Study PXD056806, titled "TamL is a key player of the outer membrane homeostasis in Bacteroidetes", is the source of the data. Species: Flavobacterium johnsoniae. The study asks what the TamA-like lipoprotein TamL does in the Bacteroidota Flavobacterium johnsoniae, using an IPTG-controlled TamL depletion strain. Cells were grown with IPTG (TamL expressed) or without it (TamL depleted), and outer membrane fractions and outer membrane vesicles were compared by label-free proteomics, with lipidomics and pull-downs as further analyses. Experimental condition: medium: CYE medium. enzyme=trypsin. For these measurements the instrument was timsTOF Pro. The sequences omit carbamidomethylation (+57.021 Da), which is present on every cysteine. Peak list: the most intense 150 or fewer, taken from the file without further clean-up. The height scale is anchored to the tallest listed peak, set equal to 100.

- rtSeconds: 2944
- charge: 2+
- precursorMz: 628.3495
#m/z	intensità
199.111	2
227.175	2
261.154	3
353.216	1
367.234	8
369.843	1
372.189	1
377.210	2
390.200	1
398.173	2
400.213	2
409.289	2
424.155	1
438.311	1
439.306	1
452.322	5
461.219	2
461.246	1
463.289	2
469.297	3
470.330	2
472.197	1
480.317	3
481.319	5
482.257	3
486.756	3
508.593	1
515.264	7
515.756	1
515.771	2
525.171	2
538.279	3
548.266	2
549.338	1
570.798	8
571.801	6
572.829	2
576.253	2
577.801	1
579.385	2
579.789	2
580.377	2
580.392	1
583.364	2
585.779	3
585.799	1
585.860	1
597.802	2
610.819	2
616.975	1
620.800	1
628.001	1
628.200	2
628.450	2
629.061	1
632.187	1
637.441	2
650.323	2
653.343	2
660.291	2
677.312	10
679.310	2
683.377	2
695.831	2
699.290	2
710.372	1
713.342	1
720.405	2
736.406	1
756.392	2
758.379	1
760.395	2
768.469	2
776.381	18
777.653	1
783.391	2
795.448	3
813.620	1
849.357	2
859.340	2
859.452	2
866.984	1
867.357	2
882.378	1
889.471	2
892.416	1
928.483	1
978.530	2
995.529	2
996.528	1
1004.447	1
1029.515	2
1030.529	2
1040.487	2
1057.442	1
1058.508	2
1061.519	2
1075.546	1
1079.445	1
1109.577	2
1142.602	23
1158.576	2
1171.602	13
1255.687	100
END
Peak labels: {"261.154": "y2+", "390.200": "y3+", "576.253": "y5+", "677.312": "y6+", "776.381": "y7+", "889.471": "y8+", "1029.515": "y10+", "515.264": "y10++", "1142.602": "y11+", "227.175": "b2+", "367.234": "b4+", "480.317": "b5+", "579.385": "b6+", "795.448": "b8+", "995.529": "b10+", "1109.577": "b11+", "372.189": "y3-H2O+", "660.291": "y6-NH3+", "758.379": "y7-H2O+", "928.483": "y9-H2O+", "452.322": "a5+", "1255.687": "parent+", "353.216": "int T(-h2o)GIV", "515.771": "y10++ isotope", "996.528": "b10+ isotope"}
Putative peptide: LIT(-h2o)GIVTDAENK - likely